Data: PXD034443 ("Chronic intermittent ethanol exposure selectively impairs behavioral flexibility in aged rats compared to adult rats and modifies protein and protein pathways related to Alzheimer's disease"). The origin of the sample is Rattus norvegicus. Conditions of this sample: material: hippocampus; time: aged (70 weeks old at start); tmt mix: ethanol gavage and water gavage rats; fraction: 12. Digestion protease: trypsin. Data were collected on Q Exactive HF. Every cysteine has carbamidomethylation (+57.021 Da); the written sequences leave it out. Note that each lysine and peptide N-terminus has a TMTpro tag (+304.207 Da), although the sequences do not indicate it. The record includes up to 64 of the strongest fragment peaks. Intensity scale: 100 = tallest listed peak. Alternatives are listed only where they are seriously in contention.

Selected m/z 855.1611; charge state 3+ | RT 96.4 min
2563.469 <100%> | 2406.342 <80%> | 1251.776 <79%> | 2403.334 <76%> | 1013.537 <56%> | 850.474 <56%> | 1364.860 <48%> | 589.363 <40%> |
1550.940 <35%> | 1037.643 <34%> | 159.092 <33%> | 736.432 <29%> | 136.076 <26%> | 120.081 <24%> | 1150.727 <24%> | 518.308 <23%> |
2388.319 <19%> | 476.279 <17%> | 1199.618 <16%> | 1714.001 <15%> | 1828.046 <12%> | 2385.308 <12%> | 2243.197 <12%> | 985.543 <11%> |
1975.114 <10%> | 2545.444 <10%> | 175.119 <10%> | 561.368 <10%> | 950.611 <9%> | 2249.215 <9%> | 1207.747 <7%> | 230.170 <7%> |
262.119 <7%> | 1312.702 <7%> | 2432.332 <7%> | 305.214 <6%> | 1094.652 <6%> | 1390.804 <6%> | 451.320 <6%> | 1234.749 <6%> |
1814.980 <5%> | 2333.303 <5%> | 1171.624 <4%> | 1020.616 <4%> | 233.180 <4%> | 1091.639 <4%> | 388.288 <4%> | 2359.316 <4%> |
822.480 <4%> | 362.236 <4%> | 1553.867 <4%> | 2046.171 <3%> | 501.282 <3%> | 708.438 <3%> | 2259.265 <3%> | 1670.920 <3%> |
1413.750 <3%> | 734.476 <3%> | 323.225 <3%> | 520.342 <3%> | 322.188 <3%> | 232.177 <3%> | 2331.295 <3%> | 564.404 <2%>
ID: GNIFNYWITISKPVFR
Certainty: 99%
Modified residues: only the fixed ones; Chemical formula: C111[13C]14H189N25[15N]4O28; Precursor mass error: +0.3 ppm; Share of listed intensity explained: 72%; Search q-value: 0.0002; Protein: Transmembrane protein 126A (Tmem126a, Q5HZA9); Residues: 143-158; Protein's organism: Rattus norvegicus; Precursor neutral mass: 2562.461 Da
Fragment ions: 120.081 [F immonium], 136.076 [Y immonium], 159.092 [W immonium], 175.119 [y1], 262.119 [FN internal], 305.214 [tag ion], 322.188 [y2], 362.236 [b1], 476.279 [b2], 501.282 [y4-17], 518.308 [y4], 520.342 [SK internal], 561.368 [a3], 589.363 [b3], 708.438 [a4], 734.476 [TISK internal], 736.432 [b4], 822.480 [a5], 850.474 [b5], 950.611 [y5], 985.543 [a6], 1013.537 [b6], 1020.616 [y6-17], 1037.643 [y6], 1150.727 [y7], 1171.624 [a7], 1199.618 [b7], 1234.749 [y8-17], 1251.776 [y8], 1312.702 [b8], 1364.860 [y9], 1413.750 [b9], 1550.940 [y10], 1714.001 [y11], 1828.046 [y12], 1975.114 [y13], 2046.171 [b12], 2563.469 [p]